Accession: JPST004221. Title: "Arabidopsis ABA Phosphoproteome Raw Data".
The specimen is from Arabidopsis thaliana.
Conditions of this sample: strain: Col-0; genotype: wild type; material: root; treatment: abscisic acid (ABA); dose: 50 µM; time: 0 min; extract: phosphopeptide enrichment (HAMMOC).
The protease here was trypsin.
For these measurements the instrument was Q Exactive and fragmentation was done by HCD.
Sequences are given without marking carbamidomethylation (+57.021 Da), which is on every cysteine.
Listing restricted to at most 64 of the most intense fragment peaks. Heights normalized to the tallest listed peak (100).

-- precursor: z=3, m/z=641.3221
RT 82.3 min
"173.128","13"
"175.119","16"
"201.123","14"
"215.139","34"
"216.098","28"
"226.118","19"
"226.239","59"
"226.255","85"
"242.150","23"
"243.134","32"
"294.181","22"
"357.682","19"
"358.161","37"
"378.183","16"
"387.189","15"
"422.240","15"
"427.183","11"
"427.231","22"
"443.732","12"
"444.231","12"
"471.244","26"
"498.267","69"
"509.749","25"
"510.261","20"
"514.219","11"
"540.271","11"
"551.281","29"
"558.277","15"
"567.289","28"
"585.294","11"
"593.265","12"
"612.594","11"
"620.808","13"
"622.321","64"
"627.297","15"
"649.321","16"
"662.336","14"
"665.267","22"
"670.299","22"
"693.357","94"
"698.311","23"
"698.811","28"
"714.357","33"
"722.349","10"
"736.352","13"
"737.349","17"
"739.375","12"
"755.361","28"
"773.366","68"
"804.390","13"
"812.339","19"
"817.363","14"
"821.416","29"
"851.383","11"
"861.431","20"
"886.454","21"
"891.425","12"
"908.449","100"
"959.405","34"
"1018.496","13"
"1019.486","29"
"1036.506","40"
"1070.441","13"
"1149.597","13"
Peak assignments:
mz,ion
173.128,int. LS-CO
201.123,int. LS
215.139,a2
216.098,int. SQ
242.150,int. QL
243.134,b2
294.181,y2
358.161,b3
422.240,y3
471.244,b4
509.749,y9-H2O++
540.271,b5-H2O
551.281,y4
558.277,b5
622.321,y5
627.297,b6-H2O
693.357,y6
755.361,b7-H2O
773.366,b7
804.390,y7-NH3
821.416,y7
886.454,b8
891.425,y8-NH3
908.449,y8
1018.496,y9-H2O
1019.486,y9-NH3
1036.506,y9
1149.597,y10
Candidate peptides:
  IEDLSSQLQSQAAEQFK (confidence 65%)
  IEDLSSQIQSQAAEQFK (confidence 35%)
Neutral mass: 1920.944 Da